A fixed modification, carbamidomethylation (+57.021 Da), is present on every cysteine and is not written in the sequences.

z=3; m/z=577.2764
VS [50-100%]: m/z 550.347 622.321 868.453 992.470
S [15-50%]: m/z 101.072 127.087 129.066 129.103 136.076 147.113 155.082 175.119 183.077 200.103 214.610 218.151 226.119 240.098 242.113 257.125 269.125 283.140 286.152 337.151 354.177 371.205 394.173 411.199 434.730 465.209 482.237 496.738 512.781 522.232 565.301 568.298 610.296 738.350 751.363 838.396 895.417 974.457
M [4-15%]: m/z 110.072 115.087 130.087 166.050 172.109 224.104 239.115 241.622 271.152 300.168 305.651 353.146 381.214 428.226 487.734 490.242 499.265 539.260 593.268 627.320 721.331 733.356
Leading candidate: AQGPQQQPGSEGPSYAK
Reliability: firm, 99%
Calculated mass: 1728.8067 Da | Bond coverage: 14 of 16 | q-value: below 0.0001 | Protein match: Mitochondrial import inner membrane translocase subunit TIM50 (TIMM50, Q3ZCQ8) | Location: 48-64 | Taxon: Homo sapiens | Neutral mass: 1728.807 Da | Order not fixed by the main ion series: A1-Q2, P13-S14
Fragment ions: [(147.113, "y1"), (218.151, "y2"), (381.214, "y3"), (565.301, "y5"), (622.321, "y6"), (751.363, "y7"), (838.396, "y8"), (895.417, "y9"), (992.470, "y10"), (496.738, "y10++"), (200.103, "b2"), (257.125, "b3"), (354.177, "b4"), (482.237, "b5"), (610.296, "b6"), (738.350, "b7"), (129.103, "y1-H2O"), (130.087, "y1-NH3"), (733.356, "y7-H2O"), (974.457, "y10-H2O"), (487.734, "y10-H2O++"), (183.077, "b2-NH3"), (239.115, "b3-H2O"), (240.098, "b3-NH3"), (337.151, "b4-NH3"), (465.209, "b5-NH3"), (593.268, "b6-NH3"), (721.331, "b7-NH3"), (172.109, "a2"), (127.087, "int(GP-CO)"), (155.082, "int(GP)"), (224.104, "int(PGS-H2O)"), (226.119, "int(PQ)"), (242.113, "int(PGS)"), (283.140, "int(QGP)"), (411.199, "int(QGPQ)"), (101.072, "immonium Q"), (136.076, "immonium Y")]

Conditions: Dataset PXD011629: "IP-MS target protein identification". Sample conditions: material: SDS-PAGE gel band of immunoprecipitate; treatment: immunoprecipitation with monoclonal antibody; extract: antibody pull-down, in-gel digest. The digestion used trypsin. Which fragmentation method? HCD.